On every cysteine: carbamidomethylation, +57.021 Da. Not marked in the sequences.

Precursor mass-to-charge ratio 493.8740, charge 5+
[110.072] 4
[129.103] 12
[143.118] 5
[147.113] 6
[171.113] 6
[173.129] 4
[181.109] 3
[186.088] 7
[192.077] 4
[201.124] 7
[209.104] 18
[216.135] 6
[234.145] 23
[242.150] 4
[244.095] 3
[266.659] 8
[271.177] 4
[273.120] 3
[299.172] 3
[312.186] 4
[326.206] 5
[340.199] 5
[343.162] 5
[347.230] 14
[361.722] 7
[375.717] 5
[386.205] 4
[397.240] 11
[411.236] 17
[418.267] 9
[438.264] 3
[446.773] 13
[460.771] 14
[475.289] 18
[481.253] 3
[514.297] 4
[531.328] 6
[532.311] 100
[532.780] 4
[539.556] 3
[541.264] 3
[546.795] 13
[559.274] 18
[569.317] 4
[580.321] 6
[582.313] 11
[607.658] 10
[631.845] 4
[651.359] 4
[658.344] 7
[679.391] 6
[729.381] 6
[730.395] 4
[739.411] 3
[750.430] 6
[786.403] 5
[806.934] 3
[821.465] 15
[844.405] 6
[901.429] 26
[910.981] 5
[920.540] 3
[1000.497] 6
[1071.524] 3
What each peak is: y1 +K = 147.113 | y2 +S = 234.145 | y3 +L = 347.230 | y4 +A = 418.267 | y5 +G = 475.289 | y6 +G = 532.311 | y6++ = 266.659 | b2 +AH = 209.104 | b5 +GSK = 481.253 | b6 +V = 580.321 | b7 +V = 679.391 | b7++ = 340.199 | b8 +A = 750.430 | b8++ = 375.717 | b9 +A = 821.465 | b9++ = 411.236 | b10 +V = 920.540 | b10++ = 460.771 | b12++ +GD = 546.795 | b13++ +A = 582.313 | b14++ +V = 631.845 | b16++ +KS = 739.411 | b18+++ +ID = 569.317 | b19++ +D = 910.981 | b19+++ = 607.658 | y1-H2O = 129.103 | y2-H2O = 216.135 | y4-NH3++ = 201.124 | y6-H2O = 514.297 | a2 = 181.109 | internal VA-CO = 143.118 | internal VA = 171.113 | internal GGA = 186.088 | internal VAA = 242.150 | internal GDA = 244.095 | internal AAVG = 299.172 | internal AVGD = 343.162 | imm H = 110.072
Best candidate: AHGSKVVAAVGDAVKSIDDIGGALSK
ID confidence: very high, 99%
Formula: C106H181N31O36 | Share of listed intensity explained: 70% | Backbone bonds with an ion: 19 of 25 | Protein match: Hemoglobin subunit zeta (HBZ, P02008) | Species: Homo sapiens | Residues the ladder does not order: A1-H2, G3-K5, G11-D12, K15-S16, I17-D18

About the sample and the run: The analysed material came from Homo sapiens. Protein cleavage by trypsin. How were the ions fragmented? By HCD.